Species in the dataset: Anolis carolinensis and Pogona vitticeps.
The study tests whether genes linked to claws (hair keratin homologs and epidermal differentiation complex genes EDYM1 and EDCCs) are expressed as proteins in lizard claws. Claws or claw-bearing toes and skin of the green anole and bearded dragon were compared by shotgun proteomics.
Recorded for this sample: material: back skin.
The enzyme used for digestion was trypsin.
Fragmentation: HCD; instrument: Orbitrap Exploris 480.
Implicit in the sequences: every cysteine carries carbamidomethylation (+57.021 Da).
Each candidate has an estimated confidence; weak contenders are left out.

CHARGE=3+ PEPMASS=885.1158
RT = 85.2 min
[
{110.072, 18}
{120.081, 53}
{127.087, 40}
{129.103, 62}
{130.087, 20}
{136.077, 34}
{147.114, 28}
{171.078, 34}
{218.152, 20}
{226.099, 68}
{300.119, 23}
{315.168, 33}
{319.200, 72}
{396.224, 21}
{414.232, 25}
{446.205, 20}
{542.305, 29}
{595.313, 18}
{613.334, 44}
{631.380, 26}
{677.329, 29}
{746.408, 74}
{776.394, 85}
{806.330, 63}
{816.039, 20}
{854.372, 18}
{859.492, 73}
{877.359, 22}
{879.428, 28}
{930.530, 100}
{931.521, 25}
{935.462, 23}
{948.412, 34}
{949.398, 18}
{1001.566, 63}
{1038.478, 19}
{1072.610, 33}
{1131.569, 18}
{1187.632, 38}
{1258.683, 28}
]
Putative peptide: VGSAVQAYPSFNSSADAAALDQAITAK
Confidence in the match: 0.99
Alternative assignments: none close
Mods: none; Molecular formula: C115H181N31O41; Intensity explained: 62%; Species: Pogona vitticeps; Observed mass: 2652.326 Da; Residues the ladder does not order: V1-A4, Q6-A7, P9-A15, Q22-I24
Labelled peaks: 147.11 -> y1 | 218.15 -> y2 | 319.20 -> y3 | 631.38 -> y6 | 746.41 -> y7 | 859.49 -> y8 | 930.53 -> y9 | 1001.57 -> y10 | 1072.61 -> y11 | 1187.63 -> y12 | 315.17 -> b4 | 414.23 -> b5 | 613.33 -> b7 | 776.39 -> b8 | 130.09 -> y1-NH3 | 396.22 -> b5-H2O | 129.10 -> a2 | 446.21 -> int(PSFN) | 120.08 -> immonium F | 136.08 -> immonium Y